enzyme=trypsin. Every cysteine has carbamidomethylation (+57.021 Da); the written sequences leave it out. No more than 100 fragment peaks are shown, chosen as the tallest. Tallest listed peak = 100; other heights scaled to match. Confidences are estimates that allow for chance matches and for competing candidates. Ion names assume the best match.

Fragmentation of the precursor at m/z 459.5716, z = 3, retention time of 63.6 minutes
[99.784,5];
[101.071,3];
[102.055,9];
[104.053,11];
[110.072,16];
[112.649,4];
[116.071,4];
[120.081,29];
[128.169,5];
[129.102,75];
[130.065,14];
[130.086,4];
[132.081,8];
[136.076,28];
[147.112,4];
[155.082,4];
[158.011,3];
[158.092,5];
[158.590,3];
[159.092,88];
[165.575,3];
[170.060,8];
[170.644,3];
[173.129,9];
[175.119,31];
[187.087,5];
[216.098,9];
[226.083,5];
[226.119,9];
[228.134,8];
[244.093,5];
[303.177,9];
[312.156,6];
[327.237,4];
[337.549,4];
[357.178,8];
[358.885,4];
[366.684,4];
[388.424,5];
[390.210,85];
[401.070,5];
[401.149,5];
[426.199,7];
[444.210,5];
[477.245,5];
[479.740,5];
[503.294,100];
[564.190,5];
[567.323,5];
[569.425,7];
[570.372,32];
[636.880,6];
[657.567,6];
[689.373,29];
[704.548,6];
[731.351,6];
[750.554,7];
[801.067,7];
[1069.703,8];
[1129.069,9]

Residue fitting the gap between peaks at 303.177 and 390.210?
The two peaks differ by 87.033; this matches serine (S), residue mass 87.032.

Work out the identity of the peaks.
immonium Q (101.07), immonium E (102.06), immonium M (104.05), y1-NH3 (158.09), immonium W (159.09), y1 (175.12), SQ internal (216.10), NE-H2O internal (226.08), b2 (228.13), NE internal (244.09), y2 (303.18), b3 (357.18), y3 (390.21), NELS internal (444.21), y4 (503.29), y5 (689.37)

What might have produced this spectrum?
LNELSMWLSQR
Confidence in the match: firm

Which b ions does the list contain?
b2 and b3.

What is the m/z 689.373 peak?
Peak at m/z 689.373, assigned y5: the last 5 residues (WLSQR), charge 1+.

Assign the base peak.
m/z 503.294 is assigned as y4, that is, the last 4 residues (LSQR), charge 1+.